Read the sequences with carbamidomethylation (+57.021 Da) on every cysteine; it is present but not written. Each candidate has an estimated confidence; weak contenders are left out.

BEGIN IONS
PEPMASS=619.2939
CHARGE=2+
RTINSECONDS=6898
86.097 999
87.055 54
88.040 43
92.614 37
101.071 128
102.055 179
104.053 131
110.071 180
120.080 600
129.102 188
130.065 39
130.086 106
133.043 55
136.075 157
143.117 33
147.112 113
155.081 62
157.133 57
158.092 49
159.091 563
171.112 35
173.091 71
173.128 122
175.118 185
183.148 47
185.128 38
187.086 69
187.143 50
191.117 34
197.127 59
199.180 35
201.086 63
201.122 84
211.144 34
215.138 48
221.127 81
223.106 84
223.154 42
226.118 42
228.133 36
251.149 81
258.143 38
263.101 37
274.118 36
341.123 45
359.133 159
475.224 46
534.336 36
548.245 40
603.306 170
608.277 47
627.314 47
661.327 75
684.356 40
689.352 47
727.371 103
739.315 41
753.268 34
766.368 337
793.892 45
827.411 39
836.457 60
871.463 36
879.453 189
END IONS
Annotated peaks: 175.118 = y1 +R, 603.306 = y5, 766.368 = y6 +Y, 879.453 = y7 +L, 359.133 = b3 +DGW, 158.092 = y1-NH3, 341.123 = b3-H2O, 88.040 = a1, 86.097 = imm L/I, 102.055 = imm E, 136.075 = imm Y, 159.091 = imm W
Candidate: DGWLYGELER
Reliability: 90%
Next best: n/a
Calculated mass: 1236.5775 Da
Intensity explained: 45%
Bonds covered: 4 of 9
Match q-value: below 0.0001
Protein: BAR/IMD domain-containing adapter protein 2-like 1 (BAIAP2L1, A0A671W163)
Residues: 358-367
Species: Sparus aurata
Precursor neutral mass: 1236.573 Da
Order taken from the database: D1-W3, G6-E9

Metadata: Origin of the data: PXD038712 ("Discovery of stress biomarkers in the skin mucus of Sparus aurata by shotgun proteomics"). Species: Sparus aurata. The sample: material: skin mucus; treatment: repeated net-handling. The peptides result from digestion with trypsin. Source instrument: Q Exactive.